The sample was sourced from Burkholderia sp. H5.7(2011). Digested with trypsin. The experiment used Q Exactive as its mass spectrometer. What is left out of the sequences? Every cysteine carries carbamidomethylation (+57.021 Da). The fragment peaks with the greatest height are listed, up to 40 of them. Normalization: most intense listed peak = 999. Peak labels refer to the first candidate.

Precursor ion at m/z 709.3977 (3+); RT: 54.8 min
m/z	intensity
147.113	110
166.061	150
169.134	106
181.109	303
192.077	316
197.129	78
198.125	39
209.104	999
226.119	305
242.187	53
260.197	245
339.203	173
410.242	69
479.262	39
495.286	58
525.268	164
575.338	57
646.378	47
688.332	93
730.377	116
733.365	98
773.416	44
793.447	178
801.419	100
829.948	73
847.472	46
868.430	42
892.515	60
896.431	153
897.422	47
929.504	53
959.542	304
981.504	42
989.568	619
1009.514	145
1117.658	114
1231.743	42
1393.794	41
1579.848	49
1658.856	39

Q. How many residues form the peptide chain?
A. Number of residues: 19.

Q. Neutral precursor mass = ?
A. Subtract 1.00728 from the m/z and multiply the result by 3: 2125.171 Da.

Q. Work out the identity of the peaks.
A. 147.113 -> y1 | 260.197 -> y2 | 575.338 -> y5 | 646.378 -> y6 | 793.447 -> y7 | 892.515 -> y8 | 989.568 -> y9 | 495.286 -> y9^2 | 1117.658 -> y10 | 1393.794 -> y12 | 959.542 -> y17^2 | 209.104 -> b2 | 733.365 -> b7 | 896.431 -> b8 | 1009.514 -> b9 | 242.187 -> y2-H2O | 181.109 -> a2 | 868.430 -> a8 | 169.134 -> int. PV-CO | 197.129 -> int. PV | 198.125 -> int. PQ-CO | 226.119 -> int. PQ | 339.203 -> int. PQI | 410.242 -> int. PQIA | 525.268 -> int. PQIAD | 688.332 -> int. PQIADY

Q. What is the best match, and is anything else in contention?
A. AHPQIADYLKPVFASLDLK - 99%